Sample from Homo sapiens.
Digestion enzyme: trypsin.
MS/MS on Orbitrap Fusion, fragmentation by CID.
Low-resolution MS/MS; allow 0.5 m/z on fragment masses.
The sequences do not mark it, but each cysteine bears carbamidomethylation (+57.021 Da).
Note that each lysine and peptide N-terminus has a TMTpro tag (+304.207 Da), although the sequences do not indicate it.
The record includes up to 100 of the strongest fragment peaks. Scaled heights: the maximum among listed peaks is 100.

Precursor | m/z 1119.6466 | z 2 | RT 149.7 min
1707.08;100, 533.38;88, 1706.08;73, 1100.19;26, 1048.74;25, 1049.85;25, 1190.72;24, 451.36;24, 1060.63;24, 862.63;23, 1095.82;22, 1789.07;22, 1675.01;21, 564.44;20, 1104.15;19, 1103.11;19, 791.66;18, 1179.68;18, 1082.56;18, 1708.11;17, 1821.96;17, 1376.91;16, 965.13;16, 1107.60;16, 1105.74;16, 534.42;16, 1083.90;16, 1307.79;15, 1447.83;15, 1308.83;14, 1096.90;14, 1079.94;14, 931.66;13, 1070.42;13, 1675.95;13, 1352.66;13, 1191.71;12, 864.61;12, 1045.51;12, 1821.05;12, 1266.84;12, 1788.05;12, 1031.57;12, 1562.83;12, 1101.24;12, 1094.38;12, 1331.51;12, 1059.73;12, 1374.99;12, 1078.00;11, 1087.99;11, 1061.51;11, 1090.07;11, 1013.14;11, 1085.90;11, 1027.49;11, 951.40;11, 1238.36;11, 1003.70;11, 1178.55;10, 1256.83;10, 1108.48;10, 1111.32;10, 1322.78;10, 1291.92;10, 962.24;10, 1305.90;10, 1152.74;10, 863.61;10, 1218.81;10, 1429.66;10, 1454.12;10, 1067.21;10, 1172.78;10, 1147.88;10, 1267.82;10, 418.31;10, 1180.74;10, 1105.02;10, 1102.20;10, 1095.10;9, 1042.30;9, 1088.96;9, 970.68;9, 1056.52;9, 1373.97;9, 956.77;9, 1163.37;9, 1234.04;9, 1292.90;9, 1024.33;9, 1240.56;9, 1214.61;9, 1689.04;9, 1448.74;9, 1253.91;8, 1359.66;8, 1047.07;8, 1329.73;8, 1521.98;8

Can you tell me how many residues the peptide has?
A total of 14 residues.

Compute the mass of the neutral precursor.
A neutral mass of 2237.279 Da follows from (m/z − 1.00728) × 2.

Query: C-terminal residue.
K = lysine.

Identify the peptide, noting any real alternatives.
IDPSTLQMWANILK [confident, 99%]

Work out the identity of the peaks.
418.31 b1, 451.36 y1, 533.38 b2, 534.42 b2 isotope, 564.44 y2, 791.66 y4, 862.63 y5, 863.61 y5 isotope, 931.66 b6, 1048.74 y6, 1059.73 b7, 1172.78 b8-H2O, 1179.68 y7, 1180.74 y7 isotope, 1190.72 b8, 1191.71 b8 isotope, 1307.79 y8, 1308.83 y8 isotope, 1376.91 b9, 1447.83 b10, 1448.74 b10 isotope, 1521.98 y10, 1675.01 b12, 1675.95 b12 isotope, 1689.04 y12-NH3, 1706.08 y12, 1788.05 b13, 1821.05 y13